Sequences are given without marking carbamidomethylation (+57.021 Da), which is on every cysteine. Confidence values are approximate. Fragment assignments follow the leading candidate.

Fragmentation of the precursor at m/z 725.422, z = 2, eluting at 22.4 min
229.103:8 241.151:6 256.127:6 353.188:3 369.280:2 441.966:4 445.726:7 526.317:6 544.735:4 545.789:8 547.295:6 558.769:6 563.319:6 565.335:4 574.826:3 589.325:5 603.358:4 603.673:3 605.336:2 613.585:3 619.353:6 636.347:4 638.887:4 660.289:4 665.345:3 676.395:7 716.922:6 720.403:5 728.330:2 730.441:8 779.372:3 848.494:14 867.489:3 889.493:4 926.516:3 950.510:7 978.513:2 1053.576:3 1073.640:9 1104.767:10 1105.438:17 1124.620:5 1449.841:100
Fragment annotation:
m/z 526.317: b5
m/z 565.335: b6-H2O
m/z 619.353: y12²⁺
m/z 716.922: p-NH3²⁺
m/z 720.403: b7
m/z 730.441: y7
m/z 848.494: b8
m/z 867.489: y8
m/z 1053.576: y10
m/z 1124.620: y11
m/z 1449.841: p
Assignment: VLLAEGHKPSASLK (confidence 99%)
Modifications: none
Elemental formula: C65H112N18O19
Theoretical neutral mass: 1448.8351 Da
Intensity explained: 49%
Bonds covered: 7 of 13
Taxon: Caulobacter vibrioides
Order not fixed by the main ion series: V1-L2, P9-K14

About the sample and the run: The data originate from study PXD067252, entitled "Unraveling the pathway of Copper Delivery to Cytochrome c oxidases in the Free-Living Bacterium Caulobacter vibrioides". The sample is from Caulobacter vibrioides NA1000. Experimental condition: strain: NA1000; material: whole cells. For digestion, trypsin was used. The peptides were measured on timsTOF Pro.